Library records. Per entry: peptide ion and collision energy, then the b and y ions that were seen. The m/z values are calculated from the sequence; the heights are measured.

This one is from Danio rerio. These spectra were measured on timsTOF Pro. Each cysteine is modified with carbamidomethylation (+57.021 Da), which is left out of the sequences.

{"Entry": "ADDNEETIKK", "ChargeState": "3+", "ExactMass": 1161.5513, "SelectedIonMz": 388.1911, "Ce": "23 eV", "peak_mz": [275.208, 388.292, 416.141, 431.237, 488.751, 489.340, 545.184, 546.264, 618.382, 747.425, 861.468], "RelativeIntensity": [75, 40, 57, 93, 43, 100, 65, 88, 52, 35, 37], "label": ["y2", "y3", "b4", "y7^2", "y8^2", "y4", "b5", "y9^2", "y5", "y6", "y7"]}

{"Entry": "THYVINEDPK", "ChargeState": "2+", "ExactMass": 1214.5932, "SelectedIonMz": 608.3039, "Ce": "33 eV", "peak_mz": [239.114, 244.166, 359.193, 402.177, 488.235, 501.246, 602.278, 614.330, 715.362, 728.373, 814.430, 857.415, 972.442, 977.494, 1069.495, 1114.553], "RelativeIntensity": [38, 63, 12, 100, 6, 47, 20, 14, 18, 11, 43, 5, 37, 84, 1, 3], "label": ["b2", "y2", "y3", "b3", "y4", "b4", "y5", "b5", "y6", "b6", "y7", "b7", "b8", "y8", "b9", "y9"]}

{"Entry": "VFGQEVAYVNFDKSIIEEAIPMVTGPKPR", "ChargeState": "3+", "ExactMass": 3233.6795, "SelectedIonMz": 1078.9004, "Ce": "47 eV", "peak_mz": [272.172, 432.224, 491.779, 497.319, 548.321, 554.341, 561.267, 655.389, 660.335, 731.372, 754.457, 769.424, 849.430, 885.497, 894.436, 905.972, 970.494, 982.550, 993.504, 1035.015, 1070.533, 1095.634, 1107.547, 1121.599, 1127.076, 1166.671, 1171.133, 1252.665, 1254.615, 1288.183, 1290.656, 1295.714, 1337.717, 1402.239, 1424.757, 1494.779, 1497.737], "RelativeIntensity": [11, 52, 100, 13, 51, 38, 65, 32, 57, 55, 24, 62, 68, 12, 57, 39, 28, 54, 55, 30, 79, 63, 12, 29, 37, 29, 18, 54, 22, 38, 23, 39, 11, 39, 11, 11, 59], "label": ["y2", "b4", "y9^2", "y4", "y10^2", "y5", "b5", "y6", "b6", "b7", "y7", "y14^2", "b15^2", "y8", "b8", "b16^2", "b17^2", "y9", "b9", "b18^2", "b19^2", "y10", "b10", "y20^2", "b20^2", "y11", "y21^2", "y22^2", "b11", "y23^2", "b23^2", "y12", "y24^2", "y25^2", "y13", "y27^2", "b13"]}